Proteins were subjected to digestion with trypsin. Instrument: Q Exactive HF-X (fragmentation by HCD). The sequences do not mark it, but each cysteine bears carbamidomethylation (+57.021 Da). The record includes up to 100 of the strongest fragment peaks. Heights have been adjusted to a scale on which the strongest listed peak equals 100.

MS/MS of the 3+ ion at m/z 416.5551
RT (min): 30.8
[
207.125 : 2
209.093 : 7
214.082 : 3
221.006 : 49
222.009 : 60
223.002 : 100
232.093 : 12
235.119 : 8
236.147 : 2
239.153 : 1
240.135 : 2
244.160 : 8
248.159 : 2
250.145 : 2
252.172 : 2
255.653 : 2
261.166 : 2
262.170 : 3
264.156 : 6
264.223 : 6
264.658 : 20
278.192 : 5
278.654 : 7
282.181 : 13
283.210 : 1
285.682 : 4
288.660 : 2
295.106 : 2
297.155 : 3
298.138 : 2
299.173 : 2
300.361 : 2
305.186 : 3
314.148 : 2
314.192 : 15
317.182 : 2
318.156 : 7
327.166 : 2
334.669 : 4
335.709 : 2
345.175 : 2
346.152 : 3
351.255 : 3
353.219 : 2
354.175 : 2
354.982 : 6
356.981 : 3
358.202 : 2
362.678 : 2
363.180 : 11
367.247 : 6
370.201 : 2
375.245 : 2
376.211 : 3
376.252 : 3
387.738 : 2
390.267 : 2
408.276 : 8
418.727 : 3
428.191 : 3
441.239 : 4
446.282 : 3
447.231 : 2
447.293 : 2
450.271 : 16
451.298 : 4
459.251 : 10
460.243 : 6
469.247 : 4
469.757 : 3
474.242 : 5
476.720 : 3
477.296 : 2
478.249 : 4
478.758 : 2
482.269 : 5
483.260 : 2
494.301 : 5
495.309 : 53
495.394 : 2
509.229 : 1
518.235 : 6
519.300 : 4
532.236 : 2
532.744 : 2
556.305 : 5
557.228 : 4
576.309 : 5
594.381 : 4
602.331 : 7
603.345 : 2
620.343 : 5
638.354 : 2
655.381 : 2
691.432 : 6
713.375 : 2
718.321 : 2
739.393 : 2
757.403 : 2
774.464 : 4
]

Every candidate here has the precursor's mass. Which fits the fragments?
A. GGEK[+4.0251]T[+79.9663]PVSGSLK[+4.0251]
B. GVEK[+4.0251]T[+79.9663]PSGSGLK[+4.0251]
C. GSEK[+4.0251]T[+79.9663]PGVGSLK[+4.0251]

(A)
The number of matched b and y ions is 9 for A, 2 for B and 3 for C.

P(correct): 99%
Interpreted peaks: y2 264.223 | y3 351.255 | y4 408.276 | y5 495.309 | y5++ 248.159 | y6 594.381 | y7 691.432 | b4 376.211 | b5 557.228 | y4-H2O 390.267 | y5-H2O 477.296 | y5-H2O++ 239.153 | y8-H3PO4 774.464 | y8-H3PO4++ 387.738 | b4-H2O 358.202 | b5-H3PO4 459.251 | b6-H3PO4 556.305 | b6-H3PO4++ 278.654